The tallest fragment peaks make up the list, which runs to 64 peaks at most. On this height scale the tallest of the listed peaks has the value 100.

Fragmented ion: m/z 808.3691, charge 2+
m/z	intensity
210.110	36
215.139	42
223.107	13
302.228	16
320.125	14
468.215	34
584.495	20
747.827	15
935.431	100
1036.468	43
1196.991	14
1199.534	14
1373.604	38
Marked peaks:
y7 935.431
y7(2+) 468.215
y8 +T 1036.468
y9 +Y 1199.534
y11 +SS 1373.604
a2 215.139
Candidates, best first:
1. EISSYTPK[+72.0211]DC[+57.0215]TSR	0.40

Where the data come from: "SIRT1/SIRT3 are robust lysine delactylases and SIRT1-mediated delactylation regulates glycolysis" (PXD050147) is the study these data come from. Taxon: Homo sapiens. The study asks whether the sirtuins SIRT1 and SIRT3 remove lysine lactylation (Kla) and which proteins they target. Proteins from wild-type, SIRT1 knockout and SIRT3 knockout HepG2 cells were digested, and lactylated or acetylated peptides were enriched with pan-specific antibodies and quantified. The enzyme used for digestion was trypsin. Spectra were recorded on Q Exactive HF using HCD fragmentation.